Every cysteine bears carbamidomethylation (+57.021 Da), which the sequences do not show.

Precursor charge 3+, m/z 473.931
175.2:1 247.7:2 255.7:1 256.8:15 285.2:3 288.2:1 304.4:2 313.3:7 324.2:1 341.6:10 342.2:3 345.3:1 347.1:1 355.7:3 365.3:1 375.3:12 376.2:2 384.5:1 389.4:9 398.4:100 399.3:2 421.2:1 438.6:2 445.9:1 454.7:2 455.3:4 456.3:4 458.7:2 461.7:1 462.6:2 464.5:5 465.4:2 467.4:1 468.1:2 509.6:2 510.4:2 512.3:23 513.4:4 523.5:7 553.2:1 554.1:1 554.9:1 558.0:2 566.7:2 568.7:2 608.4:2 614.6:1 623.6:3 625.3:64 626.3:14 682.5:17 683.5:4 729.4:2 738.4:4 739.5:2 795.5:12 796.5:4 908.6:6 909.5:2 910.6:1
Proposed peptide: RQPQDIGIHSIR, near certain
Mods: none; Chemical formula: C60H102N22O18; Bonds covered: 4 of 11; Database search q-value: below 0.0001; Protein's organism: Staphylococcus aureus
Fragment matches: [(256.8, "y4++"), (285.2, "b2"), (375.3, "y3"), (376.2, "y3 isotope"), (389.4, "b7-H2O++ or y7-H2O++"), (398.4, "b7++ or y7++"), (468.1, "precursor-H2O+++"), (512.3, "y4"), (513.4, "y4 isotope"), (523.5, "b9++"), (625.3, "b5 or y5"), (682.5, "y6"), (683.5, "y6 isotope"), (738.4, "b6"), (739.5, "b6 isotope"), (795.5, "y7 or b7"), (908.6, "b8"), (909.5, "b8 isotope")]

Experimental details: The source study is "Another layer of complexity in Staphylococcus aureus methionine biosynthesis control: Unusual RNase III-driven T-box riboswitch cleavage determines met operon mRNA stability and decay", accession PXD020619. The sample material stems from Staphylococcus aureus subsp. aureus str. Newman. Experimental condition: strain: Newman; material: cells; medium: chemically defined medium without methionine; treatment: methionine addition after methionine deprivation; dose: 10 mM methionine; time: 240 min after methionine addition; method: Orbitrap Elite, label-free. enzyme=trypsin. Fragmentation used: CID. Low-resolution MS/MS; allow 0.5 m/z on fragment masses.